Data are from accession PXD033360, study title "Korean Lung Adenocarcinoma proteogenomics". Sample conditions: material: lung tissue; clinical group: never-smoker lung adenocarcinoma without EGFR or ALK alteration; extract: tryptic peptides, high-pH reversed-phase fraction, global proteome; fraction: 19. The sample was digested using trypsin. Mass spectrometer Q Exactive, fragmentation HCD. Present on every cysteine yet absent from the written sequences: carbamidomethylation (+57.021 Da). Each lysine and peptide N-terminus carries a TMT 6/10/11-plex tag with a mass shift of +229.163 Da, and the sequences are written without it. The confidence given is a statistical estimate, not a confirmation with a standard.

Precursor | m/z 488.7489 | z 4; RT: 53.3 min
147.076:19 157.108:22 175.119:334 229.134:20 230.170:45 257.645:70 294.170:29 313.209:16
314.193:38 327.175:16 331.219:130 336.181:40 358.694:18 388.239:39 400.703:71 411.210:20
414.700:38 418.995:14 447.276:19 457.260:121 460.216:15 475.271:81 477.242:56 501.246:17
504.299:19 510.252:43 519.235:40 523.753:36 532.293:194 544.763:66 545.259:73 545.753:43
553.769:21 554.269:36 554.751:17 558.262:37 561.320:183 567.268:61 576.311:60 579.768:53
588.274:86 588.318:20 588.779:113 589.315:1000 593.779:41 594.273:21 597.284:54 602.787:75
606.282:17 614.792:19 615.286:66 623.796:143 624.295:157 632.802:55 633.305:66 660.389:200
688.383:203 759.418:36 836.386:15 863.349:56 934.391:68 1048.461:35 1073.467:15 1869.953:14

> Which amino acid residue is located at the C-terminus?
Arginine (R)

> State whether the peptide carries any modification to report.
Modifications to report: none.

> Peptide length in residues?
Length: 17 residues.

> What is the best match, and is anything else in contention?
TGSGGVASSSESNRDRR, probability 99%

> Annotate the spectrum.
ion	m/z
y1-H2O	157.108
y1	175.119
whole tag	230.170
y2-H2O	313.209
y2-NH3	314.193
b1	331.219
b2	388.239
a3	447.276
b3-H2O	457.260
b3	475.271
y8-H2O 2+	501.246
a4	504.299
y8 2+	510.252
b4	532.293
y9-H2O 2+	544.763
y9-NH3 2+	545.259
y9 2+	553.769
a5	561.320
y10-H2O 2+	588.274
y10-H2O 2+ isotope	588.779
b5	589.315
y10 2+	597.284
y11-H2O 2+	623.796
y11-NH3 2+	624.295
y11 2+	632.802
y11 2+ isotope	633.305
a6	660.389
b6	688.383
b7	759.418

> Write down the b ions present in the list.
b1, b2, b3, b4, b5, b6 and b7.